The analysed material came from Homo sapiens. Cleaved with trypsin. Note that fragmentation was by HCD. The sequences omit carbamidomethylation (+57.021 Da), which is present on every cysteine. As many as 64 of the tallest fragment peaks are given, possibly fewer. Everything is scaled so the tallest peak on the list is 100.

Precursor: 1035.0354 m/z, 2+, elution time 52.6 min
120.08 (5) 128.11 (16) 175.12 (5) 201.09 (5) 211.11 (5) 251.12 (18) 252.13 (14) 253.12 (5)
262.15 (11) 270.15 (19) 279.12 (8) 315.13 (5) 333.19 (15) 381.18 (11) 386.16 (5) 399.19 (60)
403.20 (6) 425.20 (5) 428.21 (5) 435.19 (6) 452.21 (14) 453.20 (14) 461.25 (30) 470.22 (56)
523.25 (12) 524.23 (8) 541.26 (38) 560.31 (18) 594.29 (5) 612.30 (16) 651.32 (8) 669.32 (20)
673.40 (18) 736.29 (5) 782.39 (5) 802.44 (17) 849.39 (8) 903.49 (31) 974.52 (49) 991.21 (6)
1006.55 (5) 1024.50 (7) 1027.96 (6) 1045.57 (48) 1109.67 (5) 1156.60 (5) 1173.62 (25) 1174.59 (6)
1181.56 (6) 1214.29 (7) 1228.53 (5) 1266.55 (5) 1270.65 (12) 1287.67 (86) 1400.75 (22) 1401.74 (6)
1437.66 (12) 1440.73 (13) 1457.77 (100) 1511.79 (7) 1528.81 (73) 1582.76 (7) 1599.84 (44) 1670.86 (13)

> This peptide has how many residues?
A total of 20 residues.

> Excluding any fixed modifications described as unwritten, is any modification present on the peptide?
Yes, it carries acetylation on the N-terminus.

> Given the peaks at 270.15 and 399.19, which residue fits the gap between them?
The observed gap, 129.04, agrees with the residue mass of glutamate (E), 129.04.

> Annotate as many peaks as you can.
- y1, 175.12
- y2, 262.15
- y3, 333.19
- y4, 461.25
- y5, 560.31
- y6, 673.40
- y7, 802.44
- y8, 903.49
- y9, 974.52
- y10, 1045.57
- y11, 1173.62
- y12, 1287.67
- y13, 1400.75
- y14, 1457.77
- y15, 1528.81
- y16, 1599.84
- b2, 270.15
- b3, 399.19
- b4, 470.22
- b5, 541.26
- b6, 612.30
- b7, 669.32
- b10, 1024.50
- y11-NH3, 1156.60
- y12-NH3, 1270.65
- y14-NH3, 1440.73
- y15-NH3, 1511.79
- b2-H2O, 252.13
- b2-NH3, 253.12
- b3-H2O, 381.18
- b4-H2O, 452.21
- b4-NH3, 453.20
- b5-H2O, 523.25
- b5-NH3, 524.23
- b6-H2O, 594.29
- a1, 128.11
- int(EA), 201.09
- int(NEA), 315.13
- int(NEAA), 386.16

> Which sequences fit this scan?
- [Acetyl]-LNEAAAGLNQAATELVQASR | near certain

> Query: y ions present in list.
y1, y2, y3, y4, y5, y6, y7, y8, y9, y10, y11, y12, y13, y14, y15 and y16.